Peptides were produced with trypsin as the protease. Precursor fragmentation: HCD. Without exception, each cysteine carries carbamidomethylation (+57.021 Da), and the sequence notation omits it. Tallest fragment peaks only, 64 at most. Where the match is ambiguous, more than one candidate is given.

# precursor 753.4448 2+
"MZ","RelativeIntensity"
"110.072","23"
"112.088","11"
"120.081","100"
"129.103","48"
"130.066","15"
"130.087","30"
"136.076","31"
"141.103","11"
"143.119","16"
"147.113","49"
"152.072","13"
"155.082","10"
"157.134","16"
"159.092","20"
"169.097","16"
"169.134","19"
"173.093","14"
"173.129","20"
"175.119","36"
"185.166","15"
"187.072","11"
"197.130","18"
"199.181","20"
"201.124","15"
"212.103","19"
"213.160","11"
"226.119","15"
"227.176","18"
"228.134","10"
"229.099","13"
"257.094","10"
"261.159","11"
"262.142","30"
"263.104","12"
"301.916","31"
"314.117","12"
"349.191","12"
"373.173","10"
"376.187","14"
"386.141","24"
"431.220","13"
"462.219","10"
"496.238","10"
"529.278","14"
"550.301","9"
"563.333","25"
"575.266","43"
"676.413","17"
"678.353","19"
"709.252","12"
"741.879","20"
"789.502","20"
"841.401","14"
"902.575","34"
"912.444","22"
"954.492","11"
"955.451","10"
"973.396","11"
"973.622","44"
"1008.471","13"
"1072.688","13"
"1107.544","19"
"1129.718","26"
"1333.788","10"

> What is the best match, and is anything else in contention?
ATGFGVALLLALFGR - secure

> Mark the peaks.
112.088 [imm R-NH3] | 120.081 [imm F] | 155.082 [b2-H2O] | 173.093 [b2] | 175.119 [y1] | 212.103 [b3-H2O] | 228.134 [GVA internal] | 563.333 [y5] | 676.413 [y6] | 789.502 [y7] | 902.575 [y8] | 973.622 [y9] | 1072.688 [y10] | 1129.718 [y11] | 1333.788 [y13]

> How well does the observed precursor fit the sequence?
The m/z calculates to 753.4456, so the error is -1.0 ppm.

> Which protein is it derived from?
Probable aminopeptidase NPEPL1 (NPEPL1, Q8NDH3), residues 475 to 489.

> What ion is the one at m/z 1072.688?
The peak at m/z 1072.688 is y10: the last 10 residues (VALLLALFGR), charge 1+.